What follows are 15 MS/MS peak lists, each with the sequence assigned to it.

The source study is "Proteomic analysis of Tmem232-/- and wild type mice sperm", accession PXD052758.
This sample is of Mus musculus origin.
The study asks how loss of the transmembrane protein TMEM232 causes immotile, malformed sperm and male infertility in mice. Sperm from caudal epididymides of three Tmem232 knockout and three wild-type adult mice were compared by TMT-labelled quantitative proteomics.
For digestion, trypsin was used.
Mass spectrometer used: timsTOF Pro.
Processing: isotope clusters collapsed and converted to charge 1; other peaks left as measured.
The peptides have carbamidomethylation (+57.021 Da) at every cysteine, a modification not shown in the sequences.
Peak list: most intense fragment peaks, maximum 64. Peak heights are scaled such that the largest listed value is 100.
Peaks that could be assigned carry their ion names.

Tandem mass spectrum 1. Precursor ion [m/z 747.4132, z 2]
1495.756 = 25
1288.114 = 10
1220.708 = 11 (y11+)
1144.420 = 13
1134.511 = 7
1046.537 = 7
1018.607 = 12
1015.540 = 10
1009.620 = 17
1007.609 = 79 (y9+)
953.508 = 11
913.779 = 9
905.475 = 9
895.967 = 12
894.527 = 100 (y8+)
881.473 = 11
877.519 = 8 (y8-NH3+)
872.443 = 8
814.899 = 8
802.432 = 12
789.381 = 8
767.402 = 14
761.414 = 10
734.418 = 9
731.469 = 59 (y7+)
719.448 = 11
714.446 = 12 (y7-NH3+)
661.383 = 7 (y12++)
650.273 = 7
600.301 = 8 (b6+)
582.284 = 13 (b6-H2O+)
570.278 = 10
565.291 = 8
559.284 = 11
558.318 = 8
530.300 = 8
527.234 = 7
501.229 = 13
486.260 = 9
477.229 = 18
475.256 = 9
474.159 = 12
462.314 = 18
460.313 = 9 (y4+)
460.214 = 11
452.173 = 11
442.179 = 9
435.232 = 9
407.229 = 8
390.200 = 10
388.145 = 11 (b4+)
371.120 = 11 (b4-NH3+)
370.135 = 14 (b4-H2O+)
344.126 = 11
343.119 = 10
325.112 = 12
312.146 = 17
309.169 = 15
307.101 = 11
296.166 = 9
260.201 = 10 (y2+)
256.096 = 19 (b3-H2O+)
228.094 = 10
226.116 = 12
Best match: DGTNVLYSALISLK
Confidence: near certain, 99%
Also possible: none close
Modified residues: none; Theoretical neutral mass: 1492.8137 Da; Error: -1.2 ppm; Backbone bonds with an ion: 8 of 13; From protein: DnaJ homolog subfamily B member 5 (Dnajb5, O89114); Protein positions: 257-270; Organism: Mus musculus

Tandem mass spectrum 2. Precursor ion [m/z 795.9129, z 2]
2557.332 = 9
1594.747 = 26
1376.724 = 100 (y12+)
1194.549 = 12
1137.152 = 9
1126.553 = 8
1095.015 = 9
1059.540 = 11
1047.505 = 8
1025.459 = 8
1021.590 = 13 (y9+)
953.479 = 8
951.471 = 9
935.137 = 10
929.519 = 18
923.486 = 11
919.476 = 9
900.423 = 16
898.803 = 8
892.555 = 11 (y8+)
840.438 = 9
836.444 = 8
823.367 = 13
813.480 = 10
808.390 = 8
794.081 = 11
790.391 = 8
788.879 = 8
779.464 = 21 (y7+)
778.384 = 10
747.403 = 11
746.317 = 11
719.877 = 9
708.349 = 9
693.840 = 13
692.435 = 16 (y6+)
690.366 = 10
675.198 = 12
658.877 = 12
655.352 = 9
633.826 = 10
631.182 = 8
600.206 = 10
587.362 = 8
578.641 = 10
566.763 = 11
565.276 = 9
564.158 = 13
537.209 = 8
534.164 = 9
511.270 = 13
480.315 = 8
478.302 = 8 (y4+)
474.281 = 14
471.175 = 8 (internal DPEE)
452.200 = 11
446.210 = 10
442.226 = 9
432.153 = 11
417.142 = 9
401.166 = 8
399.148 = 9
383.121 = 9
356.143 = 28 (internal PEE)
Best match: VDPEEELSLTFALK
Confidence: very likely, 90%
Also possible: none close
Modified residues: none; Theoretical neutral mass: 1589.8189 Da; Error: -4.8 ppm; Backbone bonds with an ion: 6 of 13; From protein: Tripeptidyl-peptidase 1 (Tpp1, O89023); Protein positions: 41-54; Organism: Mus musculus

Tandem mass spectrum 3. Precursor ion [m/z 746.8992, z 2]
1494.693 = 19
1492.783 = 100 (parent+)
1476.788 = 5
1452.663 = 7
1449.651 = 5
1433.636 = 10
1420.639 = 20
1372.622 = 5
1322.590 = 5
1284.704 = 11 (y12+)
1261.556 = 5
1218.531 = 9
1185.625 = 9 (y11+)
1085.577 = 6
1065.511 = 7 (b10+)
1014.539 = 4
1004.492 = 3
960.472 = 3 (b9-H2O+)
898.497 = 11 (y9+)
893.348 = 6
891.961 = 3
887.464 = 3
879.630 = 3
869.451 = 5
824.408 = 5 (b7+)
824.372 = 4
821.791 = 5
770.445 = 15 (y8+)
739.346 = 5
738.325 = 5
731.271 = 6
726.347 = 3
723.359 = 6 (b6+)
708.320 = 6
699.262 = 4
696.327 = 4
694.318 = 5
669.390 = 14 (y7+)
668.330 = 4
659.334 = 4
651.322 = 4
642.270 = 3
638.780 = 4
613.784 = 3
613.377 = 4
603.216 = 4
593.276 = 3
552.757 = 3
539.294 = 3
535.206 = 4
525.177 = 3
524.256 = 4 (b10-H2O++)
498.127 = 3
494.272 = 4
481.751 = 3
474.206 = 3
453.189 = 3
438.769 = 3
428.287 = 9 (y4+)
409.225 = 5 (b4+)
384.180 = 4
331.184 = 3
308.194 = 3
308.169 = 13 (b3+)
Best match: HAVTWQTGPSPLAK
Confidence: near certain, 99%
Also possible: none close
Modified residues: none; Theoretical neutral mass: 1491.7834 Da; Error: +0.3 ppm; Backbone bonds with an ion: 7 of 13; From protein: Spermidine/spermine N(1)-acetyltransferase-like protein 1 (Satl1, Q9D5N8); Protein positions: 275-288; Organism: Mus musculus

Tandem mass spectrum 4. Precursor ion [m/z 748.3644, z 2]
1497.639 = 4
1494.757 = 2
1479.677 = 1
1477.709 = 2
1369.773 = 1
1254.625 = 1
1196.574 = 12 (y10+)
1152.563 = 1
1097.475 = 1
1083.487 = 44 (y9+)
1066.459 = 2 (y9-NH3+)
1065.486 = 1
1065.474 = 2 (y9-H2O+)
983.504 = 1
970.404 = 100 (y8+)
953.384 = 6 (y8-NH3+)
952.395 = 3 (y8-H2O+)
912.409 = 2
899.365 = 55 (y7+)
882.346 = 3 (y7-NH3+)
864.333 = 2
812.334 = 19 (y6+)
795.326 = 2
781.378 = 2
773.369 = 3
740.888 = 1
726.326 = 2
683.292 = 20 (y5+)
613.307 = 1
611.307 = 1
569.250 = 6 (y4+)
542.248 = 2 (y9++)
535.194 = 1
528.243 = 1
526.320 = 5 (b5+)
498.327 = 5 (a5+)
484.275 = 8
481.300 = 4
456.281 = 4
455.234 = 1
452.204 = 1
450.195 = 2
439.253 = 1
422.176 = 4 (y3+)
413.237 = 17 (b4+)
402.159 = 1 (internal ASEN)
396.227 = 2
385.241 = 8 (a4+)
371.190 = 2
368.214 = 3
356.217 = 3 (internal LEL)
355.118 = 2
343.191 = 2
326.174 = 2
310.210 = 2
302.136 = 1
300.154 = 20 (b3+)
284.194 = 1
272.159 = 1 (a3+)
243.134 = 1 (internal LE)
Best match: GLELIASENFCSR
Confidence: near certain, 99%
Also possible: none close
Modified residues: only the fixed ones; Theoretical neutral mass: 1494.7137 Da; Error: +0.4 ppm; Backbone bonds with an ion: 8 of 12; From protein: Serine hydroxymethyltransferase, mitochondrial (Shmt2, Q9CZN7); Protein positions: 70-82; Organism: Mus musculus

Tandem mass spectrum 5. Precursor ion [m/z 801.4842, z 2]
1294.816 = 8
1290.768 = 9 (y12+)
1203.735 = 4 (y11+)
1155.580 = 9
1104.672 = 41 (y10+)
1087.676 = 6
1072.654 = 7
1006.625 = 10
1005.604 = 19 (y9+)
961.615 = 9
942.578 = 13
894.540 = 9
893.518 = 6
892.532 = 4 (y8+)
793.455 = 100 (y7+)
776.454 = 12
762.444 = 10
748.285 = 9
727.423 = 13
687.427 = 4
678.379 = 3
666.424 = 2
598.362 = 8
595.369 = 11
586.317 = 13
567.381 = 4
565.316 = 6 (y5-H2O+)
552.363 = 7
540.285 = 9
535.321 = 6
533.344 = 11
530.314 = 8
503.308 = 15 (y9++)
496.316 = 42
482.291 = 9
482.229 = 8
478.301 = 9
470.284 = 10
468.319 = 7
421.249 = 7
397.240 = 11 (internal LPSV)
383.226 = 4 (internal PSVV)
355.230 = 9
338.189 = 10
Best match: TLPSVVLVPLHTTPK
Confidence: very likely, 90%
Also possible: none close
Modified residues: none; Theoretical neutral mass: 1600.9552 Da; Error: -0.9 ppm; Backbone bonds with an ion: 6 of 14; From protein: Deoxyribonuclease-1-like 1 (Dnase1l1, Q9D7J6); Protein positions: 154-168; Organism: Mus musculus

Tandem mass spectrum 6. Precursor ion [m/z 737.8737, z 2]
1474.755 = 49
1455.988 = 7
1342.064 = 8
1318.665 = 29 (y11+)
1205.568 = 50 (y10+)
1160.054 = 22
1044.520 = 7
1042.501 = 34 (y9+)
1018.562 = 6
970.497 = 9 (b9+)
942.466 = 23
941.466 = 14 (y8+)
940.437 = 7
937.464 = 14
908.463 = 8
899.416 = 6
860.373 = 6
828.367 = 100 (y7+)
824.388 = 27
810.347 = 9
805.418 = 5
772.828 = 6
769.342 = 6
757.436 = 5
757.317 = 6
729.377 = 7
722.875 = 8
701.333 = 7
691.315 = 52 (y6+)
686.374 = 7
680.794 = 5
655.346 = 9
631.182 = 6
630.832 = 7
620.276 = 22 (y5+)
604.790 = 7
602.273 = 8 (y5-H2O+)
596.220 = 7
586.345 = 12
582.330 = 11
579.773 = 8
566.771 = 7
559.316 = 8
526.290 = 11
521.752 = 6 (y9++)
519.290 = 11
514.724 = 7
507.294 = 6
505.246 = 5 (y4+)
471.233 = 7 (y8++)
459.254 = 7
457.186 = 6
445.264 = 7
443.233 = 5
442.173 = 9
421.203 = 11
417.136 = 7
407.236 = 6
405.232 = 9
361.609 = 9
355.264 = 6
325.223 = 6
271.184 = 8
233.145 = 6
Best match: GVLYTIHADSWGR
Confidence: near certain, 99%
Also possible: none close
Modified residues: none; Theoretical neutral mass: 1473.7365 Da; Error: -2.4 ppm; Backbone bonds with an ion: 8 of 12; From protein: Protein-glucosylgalactosylhydroxylysine glucosidase (Pgghg, Q8BP56); Protein positions: 224-236; Organism: Mus musculus

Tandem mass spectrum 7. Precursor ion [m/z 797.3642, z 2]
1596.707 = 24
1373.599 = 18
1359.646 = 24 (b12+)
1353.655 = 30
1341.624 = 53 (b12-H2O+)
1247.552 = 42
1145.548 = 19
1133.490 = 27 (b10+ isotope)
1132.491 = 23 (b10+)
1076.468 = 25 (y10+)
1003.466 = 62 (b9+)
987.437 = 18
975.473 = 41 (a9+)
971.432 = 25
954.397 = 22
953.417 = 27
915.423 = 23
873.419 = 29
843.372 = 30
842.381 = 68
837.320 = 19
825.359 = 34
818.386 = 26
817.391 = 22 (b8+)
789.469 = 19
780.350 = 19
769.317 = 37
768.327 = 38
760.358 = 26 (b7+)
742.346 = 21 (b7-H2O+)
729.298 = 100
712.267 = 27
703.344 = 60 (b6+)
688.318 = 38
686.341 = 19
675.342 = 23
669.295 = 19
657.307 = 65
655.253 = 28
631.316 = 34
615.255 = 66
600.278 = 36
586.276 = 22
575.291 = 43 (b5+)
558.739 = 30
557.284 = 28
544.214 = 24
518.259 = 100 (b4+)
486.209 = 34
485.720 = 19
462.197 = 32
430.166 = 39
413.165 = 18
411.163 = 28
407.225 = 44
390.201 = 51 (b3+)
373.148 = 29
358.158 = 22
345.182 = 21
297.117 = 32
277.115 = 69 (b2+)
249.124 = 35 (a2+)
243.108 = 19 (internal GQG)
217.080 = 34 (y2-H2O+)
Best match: EFIQGQGGWENLES
Confidence: near certain, 99%
Also possible: none close
Modified residues: none; Theoretical neutral mass: 1592.7107 Da; Error: +2.0 ppm; Backbone bonds with an ion: 10 of 13; From protein: Bcl-2-like protein 15 (Bcl2l15, Q08ED0); Protein positions: 154-167; Organism: Mus musculus

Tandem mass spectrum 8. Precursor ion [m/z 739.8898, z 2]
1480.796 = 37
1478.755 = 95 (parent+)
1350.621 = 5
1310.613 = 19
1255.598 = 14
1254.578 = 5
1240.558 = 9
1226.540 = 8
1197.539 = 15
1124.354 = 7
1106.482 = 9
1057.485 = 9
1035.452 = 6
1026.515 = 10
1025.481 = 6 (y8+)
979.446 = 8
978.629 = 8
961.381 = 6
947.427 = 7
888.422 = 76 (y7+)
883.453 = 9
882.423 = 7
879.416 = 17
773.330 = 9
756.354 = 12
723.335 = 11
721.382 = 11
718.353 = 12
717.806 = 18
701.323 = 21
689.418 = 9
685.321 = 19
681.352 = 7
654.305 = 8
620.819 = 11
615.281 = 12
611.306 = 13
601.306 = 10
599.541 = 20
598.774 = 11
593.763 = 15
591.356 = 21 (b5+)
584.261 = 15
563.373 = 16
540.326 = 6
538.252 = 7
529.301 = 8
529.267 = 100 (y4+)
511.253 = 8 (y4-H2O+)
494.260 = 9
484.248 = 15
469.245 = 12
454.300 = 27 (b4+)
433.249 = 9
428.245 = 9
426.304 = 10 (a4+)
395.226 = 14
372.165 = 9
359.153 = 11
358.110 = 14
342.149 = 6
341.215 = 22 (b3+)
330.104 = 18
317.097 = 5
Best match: LQVLHPFDPEQR
Confidence: very likely, 90%
Also possible: none close
Modified residues: none; Theoretical neutral mass: 1477.7678 Da; Error: -1.8 ppm; Backbone bonds with an ion: 4 of 11; From protein: E3 ubiquitin-protein ligase makorin-2 (Mkrn2, Q9ERV1); Protein positions: 198-209; Organism: Mus musculus

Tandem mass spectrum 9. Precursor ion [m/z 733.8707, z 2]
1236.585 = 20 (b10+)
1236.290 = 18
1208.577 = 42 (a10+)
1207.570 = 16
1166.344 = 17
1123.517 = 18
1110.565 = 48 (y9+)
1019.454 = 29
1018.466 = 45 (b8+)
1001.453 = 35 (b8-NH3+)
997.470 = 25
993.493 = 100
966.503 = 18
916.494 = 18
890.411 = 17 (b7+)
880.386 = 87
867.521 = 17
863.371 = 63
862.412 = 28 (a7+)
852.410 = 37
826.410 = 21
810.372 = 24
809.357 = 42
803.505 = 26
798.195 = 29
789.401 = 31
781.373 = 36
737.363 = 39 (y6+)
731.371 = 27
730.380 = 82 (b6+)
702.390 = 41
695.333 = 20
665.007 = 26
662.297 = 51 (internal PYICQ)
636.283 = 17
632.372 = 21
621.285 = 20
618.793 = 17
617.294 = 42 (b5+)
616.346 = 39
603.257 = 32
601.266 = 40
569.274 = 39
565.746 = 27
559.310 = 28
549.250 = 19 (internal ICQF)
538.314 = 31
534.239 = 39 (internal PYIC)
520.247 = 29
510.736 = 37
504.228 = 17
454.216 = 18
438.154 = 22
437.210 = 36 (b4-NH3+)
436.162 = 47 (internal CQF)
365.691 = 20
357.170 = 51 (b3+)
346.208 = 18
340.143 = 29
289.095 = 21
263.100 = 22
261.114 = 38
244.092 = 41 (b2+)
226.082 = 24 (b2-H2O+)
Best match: DQLPYICQFAIV
Confidence: near certain, 99%
Also possible: none close
Modified residues: only the fixed ones; Theoretical neutral mass: 1465.7275 Da; Error: -0.5 ppm; Backbone bonds with an ion: 7 of 11; From protein: Tetranectin (Clec3b, P43025); Protein positions: 191-202; Organism: Mus musculus

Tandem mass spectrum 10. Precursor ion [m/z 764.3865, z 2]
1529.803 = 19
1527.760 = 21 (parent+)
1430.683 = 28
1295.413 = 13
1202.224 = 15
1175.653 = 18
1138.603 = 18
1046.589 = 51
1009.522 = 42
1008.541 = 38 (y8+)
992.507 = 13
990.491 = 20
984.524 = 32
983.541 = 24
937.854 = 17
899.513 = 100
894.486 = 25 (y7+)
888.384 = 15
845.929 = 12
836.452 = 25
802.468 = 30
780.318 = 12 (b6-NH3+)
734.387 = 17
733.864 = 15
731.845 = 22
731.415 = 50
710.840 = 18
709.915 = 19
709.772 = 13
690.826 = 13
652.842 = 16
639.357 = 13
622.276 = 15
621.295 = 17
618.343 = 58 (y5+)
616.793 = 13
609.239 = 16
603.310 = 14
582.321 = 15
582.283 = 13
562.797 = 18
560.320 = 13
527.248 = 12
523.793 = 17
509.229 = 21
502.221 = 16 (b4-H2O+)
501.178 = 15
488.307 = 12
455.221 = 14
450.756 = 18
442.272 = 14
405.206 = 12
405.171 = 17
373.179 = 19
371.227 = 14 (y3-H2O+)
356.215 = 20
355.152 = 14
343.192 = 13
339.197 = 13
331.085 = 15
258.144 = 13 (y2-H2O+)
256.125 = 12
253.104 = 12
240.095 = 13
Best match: DYIQNYLTQLEK
Confidence: very likely, 90%
Also possible: none close
Modified residues: none; Theoretical neutral mass: 1526.7617 Da; Error: -2.1 ppm; Backbone bonds with an ion: 3 of 11; From protein: E3 ubiquitin-protein ligase RNF213 (Rnf213, E9Q555); Protein positions: 4098-4109; Organism: Mus musculus

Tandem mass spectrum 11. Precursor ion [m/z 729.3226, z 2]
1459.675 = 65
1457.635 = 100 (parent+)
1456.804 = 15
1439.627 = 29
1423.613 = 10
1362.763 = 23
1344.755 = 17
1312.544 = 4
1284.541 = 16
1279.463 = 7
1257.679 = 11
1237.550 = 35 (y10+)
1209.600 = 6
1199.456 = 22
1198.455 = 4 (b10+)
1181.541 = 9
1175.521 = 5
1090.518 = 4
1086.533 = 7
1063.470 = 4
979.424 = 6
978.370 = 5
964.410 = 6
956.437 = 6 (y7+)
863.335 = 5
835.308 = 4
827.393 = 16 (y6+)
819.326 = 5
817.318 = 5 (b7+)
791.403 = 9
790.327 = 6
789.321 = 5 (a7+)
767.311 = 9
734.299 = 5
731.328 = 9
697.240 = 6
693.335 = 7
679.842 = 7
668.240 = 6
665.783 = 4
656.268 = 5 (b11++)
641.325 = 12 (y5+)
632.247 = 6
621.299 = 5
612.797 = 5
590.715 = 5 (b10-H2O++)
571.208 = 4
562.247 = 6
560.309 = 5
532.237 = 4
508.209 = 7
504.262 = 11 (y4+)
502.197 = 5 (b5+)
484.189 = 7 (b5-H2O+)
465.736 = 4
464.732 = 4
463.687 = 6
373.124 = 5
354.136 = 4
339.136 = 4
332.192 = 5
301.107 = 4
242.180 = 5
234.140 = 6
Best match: GYGSHEWHEDLK
Confidence: near certain, 99%
Also possible: none close
Modified residues: none; Theoretical neutral mass: 1456.6371 Da; Error: -4.5 ppm; Backbone bonds with an ion: 7 of 11

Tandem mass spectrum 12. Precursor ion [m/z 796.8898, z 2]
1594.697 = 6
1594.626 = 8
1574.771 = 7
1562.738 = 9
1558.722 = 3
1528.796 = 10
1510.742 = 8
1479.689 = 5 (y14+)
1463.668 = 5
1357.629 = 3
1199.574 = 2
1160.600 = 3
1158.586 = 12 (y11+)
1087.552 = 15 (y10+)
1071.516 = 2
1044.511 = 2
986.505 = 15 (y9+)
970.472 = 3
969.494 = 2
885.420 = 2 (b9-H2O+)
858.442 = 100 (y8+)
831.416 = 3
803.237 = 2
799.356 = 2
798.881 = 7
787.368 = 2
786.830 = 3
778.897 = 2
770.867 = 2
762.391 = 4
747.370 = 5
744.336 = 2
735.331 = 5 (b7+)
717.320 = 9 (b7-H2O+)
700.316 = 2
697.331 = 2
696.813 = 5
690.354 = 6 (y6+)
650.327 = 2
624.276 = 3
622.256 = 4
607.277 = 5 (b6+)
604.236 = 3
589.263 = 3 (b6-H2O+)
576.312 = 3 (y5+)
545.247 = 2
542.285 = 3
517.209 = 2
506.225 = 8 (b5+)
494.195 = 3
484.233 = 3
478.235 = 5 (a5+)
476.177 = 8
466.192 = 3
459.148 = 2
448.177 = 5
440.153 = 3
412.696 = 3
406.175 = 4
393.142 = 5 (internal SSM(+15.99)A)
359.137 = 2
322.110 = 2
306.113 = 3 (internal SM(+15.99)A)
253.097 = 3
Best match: ISSM(+15.99)ATQPANTQATR
Confidence: near certain, 99%
Also possible: none close
Modified residues: oxidation on M4; Theoretical neutral mass: 1591.7624 Da; Error: +1.6 ppm; Backbone bonds with an ion: 7 of 14; From protein: Sperm equatorial segment protein 1 (Spesp1, Q9D5A0); Protein positions: 197-211; Organism: Mus musculus

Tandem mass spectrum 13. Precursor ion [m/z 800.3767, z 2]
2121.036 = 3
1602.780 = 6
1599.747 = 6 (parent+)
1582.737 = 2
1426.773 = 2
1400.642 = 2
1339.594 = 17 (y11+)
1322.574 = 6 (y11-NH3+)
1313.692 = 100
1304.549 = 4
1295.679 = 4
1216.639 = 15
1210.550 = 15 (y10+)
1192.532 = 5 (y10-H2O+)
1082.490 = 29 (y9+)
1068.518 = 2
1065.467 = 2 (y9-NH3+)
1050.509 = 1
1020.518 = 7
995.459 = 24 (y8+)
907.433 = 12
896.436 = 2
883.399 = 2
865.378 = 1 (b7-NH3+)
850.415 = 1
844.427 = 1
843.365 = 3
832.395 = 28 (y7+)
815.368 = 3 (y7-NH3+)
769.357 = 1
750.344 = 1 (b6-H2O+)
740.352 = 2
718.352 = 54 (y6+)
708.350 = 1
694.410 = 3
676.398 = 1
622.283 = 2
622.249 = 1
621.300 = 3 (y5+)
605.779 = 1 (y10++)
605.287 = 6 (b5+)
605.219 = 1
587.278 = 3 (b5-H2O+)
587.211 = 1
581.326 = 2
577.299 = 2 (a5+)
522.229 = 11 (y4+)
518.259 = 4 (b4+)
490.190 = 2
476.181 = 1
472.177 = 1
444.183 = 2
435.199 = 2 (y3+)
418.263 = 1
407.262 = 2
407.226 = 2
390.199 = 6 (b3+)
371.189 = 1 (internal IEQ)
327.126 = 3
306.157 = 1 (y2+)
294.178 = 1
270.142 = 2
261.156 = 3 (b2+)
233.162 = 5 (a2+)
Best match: FIEQSYNPVSEMR
Confidence: near certain, 99%
Also possible: none close
Modified residues: none; Theoretical neutral mass: 1598.7399 Da; Error: -0.7 ppm; Backbone bonds with an ion: 10 of 12; From protein: Sodium/potassium-transporting ATPase subunit alpha-4 (Atp1a4, Q9WV27); Protein positions: 470-482; Organism: Mus musculus

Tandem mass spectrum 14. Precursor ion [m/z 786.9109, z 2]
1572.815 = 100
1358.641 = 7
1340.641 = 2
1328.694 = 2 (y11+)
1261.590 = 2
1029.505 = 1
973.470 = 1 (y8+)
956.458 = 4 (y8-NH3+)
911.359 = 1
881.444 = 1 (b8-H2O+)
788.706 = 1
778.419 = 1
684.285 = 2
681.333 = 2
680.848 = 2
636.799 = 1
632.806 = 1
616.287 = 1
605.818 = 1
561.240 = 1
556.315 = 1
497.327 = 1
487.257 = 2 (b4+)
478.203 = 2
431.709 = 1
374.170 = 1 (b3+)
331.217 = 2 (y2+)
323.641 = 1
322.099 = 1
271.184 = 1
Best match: IMELLGQNEVDRR
Confidence: very likely, 90%
Also possible: none close
Modified residues: none; Theoretical neutral mass: 1571.8090 Da; Error: -1.1 ppm; Backbone bonds with an ion: 5 of 12; From protein: Uridine-cytidine kinase 1 (Uck1, P52623); Protein positions: 43-55; Organism: Mus musculus

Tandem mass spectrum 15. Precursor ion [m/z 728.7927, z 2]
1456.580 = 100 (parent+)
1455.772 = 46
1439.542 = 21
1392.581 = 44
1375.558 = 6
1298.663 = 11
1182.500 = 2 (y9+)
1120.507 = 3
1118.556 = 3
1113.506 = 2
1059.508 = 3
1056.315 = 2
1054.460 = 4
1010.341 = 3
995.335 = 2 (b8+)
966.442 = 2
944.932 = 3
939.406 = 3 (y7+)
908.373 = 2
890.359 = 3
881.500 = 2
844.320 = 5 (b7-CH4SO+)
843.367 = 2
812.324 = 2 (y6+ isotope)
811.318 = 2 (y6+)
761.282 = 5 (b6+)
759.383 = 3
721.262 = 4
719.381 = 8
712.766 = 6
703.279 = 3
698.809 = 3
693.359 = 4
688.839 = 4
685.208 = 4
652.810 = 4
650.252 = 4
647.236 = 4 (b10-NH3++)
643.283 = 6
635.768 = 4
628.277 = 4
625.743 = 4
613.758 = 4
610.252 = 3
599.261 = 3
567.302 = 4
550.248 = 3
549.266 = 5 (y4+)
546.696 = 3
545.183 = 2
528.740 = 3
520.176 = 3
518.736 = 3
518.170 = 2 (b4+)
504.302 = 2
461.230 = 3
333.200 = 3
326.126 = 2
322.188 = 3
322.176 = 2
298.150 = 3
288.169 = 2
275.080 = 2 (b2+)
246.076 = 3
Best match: NCENKDM(+15.99)SEWK
Confidence: very likely, 90%
Also possible: none close
Modified residues: oxidation on M7; Theoretical neutral mass: 1455.5759 Da; Error: -3.4 ppm; Backbone bonds with an ion: 6 of 10; From protein: Lysozyme-like protein 1 (Lyzl1, Q9CPX3); Protein positions: 132-142; Organism: Mus musculus